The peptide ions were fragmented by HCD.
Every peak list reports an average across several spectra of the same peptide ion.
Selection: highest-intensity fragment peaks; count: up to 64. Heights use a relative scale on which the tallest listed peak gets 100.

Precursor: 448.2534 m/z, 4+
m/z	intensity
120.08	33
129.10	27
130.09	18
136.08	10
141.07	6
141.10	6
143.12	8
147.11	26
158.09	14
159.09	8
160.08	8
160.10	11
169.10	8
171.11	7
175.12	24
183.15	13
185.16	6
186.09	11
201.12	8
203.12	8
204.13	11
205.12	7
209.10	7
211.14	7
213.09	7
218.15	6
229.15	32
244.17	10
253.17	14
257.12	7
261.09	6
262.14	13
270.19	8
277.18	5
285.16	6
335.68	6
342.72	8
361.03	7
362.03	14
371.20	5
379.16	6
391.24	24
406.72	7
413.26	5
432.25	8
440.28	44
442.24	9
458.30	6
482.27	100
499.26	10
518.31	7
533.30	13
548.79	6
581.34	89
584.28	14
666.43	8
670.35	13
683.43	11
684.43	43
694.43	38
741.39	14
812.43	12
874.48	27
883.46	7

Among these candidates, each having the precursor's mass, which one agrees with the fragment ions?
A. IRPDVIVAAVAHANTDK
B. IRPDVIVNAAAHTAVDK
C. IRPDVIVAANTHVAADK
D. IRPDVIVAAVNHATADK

Answer: B

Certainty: firm
Identified fragments:
m/z 147.11: y1
m/z 262.14: y2
m/z 432.25: y4
m/z 533.30: y5
m/z 670.35: y6
m/z 335.68: y6^2
m/z 741.39: y7
m/z 371.20: y7^2
m/z 812.43: y8
m/z 406.72: y8^2
m/z 883.46: y9
m/z 442.24: y9^2
m/z 499.26: y10^2
m/z 548.79: y11^2
m/z 270.19: b2
m/z 482.27: b4
m/z 581.34: b5
m/z 129.10: y1-18
m/z 130.09: y1-17
m/z 253.17: b2-17
m/z 175.12: b3-18^2
m/z 143.12: int(AV-28)
m/z 158.09: int(NA-28)
m/z 171.11: int(AV)
m/z 186.09: int(NA)
m/z 209.10: int(AH)
m/z 213.09: int(PD)
m/z 257.12: int(NAA)
m/z 285.16: int(VNA)